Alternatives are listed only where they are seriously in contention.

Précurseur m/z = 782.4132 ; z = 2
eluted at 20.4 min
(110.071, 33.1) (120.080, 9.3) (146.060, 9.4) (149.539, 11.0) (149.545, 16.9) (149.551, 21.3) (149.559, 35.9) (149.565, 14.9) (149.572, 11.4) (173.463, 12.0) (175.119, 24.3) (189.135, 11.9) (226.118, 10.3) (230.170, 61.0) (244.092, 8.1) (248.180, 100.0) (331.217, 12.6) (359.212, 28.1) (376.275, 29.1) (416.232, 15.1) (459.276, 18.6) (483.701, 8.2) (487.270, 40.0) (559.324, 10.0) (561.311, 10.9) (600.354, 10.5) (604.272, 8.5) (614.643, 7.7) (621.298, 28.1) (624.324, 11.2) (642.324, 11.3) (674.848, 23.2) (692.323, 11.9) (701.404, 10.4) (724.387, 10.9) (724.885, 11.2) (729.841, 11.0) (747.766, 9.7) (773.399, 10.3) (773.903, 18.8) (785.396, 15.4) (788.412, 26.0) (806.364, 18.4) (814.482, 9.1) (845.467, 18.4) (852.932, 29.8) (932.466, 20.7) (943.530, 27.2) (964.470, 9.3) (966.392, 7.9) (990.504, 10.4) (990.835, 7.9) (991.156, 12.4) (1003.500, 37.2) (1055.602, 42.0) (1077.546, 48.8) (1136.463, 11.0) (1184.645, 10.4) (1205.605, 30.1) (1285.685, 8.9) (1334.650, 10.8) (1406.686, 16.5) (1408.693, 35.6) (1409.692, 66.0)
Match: (tmt)-EQLTLEPYE(cam)R (likely, 70%); else another sequence or form (unlikely, 30%)
Fragment ions: cleaved tag = 230.170; y8 = 1077.546; b2 = 487.270; y9 = 1205.605; b1 = 359.212; y4 = 621.298; b6 = 943.530; y1 = 175.119; precursor-17^2 = 773.903; a2 = 459.276; a1 = 331.217; b3 = 600.354; b4 = 701.404; precursor-18^2 = 773.399; y7 = 964.470; b5 = 814.482; y4-17 = 604.272

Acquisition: Organism(s): Thermochaetoides thermophila. Digestion enzyme: trypsin. Mass spectrometer: Q Exactive Plus. Fragmentation method: HCD.